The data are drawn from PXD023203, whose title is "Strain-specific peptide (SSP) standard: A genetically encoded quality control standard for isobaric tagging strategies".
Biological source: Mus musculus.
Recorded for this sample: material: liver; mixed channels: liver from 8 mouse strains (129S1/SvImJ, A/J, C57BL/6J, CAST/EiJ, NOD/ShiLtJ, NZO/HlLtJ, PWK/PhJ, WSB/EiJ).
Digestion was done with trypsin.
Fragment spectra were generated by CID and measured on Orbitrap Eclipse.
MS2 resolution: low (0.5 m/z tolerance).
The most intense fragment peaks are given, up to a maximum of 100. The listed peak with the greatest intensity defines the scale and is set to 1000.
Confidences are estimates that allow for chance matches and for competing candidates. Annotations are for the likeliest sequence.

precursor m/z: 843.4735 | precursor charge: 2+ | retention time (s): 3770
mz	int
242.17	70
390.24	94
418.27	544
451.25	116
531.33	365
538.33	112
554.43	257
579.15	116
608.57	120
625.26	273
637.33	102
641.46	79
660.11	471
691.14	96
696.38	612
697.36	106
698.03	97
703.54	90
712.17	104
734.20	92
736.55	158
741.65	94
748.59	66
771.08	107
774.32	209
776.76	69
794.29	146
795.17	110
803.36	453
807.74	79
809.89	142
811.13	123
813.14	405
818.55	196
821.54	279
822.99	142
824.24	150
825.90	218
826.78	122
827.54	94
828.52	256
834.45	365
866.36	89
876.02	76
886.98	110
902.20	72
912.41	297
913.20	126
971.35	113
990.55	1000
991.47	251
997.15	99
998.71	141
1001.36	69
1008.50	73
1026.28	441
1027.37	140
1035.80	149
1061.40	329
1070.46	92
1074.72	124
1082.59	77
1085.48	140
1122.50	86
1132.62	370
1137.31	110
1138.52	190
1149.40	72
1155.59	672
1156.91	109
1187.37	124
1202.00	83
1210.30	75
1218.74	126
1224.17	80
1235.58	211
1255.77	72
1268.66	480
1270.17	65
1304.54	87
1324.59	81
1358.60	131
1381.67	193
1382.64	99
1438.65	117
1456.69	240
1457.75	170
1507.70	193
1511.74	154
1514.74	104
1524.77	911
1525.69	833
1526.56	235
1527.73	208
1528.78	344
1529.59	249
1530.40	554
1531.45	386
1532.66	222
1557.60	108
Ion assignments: a1 = 390.24, b1 = 418.27, y1 = 451.25, b2 = 531.33, y2 = 554.43, y3 = 625.26, y4 = 696.38, y4 isotope = 697.36, b4 = 774.32, parent-H2O++ = 834.45, y6 = 912.41, b6 = 990.55, b6 isotope = 991.47, y7-H2O = 1008.50, b7 = 1061.40, b8 = 1132.62, y8-NH3 = 1138.52, y8 = 1155.59, b9 = 1235.58, y9 = 1268.66
Candidates, best first:
1. [TMTpro]-LIENTDAACK[TMTpro] (0.99)
Calculated mass: 1684.9315 Da | Error: +0.6 ppm | Protein match: Glutathione S-transferase kappa 1 (Gstk1, Q9DCM2) | Measured neutral mass: 1684.932 Da